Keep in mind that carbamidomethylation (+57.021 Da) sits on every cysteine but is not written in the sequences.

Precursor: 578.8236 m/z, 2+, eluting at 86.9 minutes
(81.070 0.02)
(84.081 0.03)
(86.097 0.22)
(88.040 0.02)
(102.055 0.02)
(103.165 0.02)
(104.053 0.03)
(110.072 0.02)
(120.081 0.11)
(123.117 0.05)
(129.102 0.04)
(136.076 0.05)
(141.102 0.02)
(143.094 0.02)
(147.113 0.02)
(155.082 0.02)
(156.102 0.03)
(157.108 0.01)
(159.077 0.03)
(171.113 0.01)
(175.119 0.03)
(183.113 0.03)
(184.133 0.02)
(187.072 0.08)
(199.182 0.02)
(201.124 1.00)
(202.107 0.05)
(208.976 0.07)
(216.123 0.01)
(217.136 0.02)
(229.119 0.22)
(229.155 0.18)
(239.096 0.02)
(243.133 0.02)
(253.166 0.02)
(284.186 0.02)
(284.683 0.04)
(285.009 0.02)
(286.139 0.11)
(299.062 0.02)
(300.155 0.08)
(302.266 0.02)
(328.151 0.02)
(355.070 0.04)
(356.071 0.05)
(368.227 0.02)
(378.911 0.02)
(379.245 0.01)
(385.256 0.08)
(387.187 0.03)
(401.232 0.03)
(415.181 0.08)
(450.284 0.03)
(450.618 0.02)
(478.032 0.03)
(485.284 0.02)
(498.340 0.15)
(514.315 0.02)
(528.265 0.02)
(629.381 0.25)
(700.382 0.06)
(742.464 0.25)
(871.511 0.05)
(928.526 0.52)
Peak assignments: 229.155 -> y2 +PL; 385.256 -> y3 +R; 498.340 -> y4 +L; 629.381 -> y5 +M; 742.464 -> y6 +L; 871.511 -> y7 +E; 928.526 -> y8 +G; 229.119 -> b2 +DI; 286.139 -> b3 +G; 415.181 -> b4 +E; 528.265 -> b5 +L; 368.227 -> y3-NH3; 88.040 -> a1; 201.124 -> a2; 387.187 -> a4; 159.077 -> int GE-CO; 171.113 -> int IG; 187.072 -> int GE; 243.133 -> int EL; 300.155 -> int IGE; 401.232 -> int MLR; 514.315 -> int LMLR; 86.097 -> immonium L/I; 102.055 -> immonium E; 104.053 -> immonium M
Candidate: DIGELMLRPL
P(correct): 99%
PTMs: none
Formula: C51H89N13O15S
Calculated mass: 1155.6322 Da
Precursor mass error: +0.4 ppm
Backbone bonds with an ion: 7 of 9
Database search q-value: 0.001
Species: Ectocarpus siliculosus
Observed mass: 1155.633 Da

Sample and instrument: The biological material was derived from Ectocarpus siliculosus. Proteolysis: trypsin. Tandem mass spectra were obtained on Q Exactive HF-X by means of HCD fragmentation.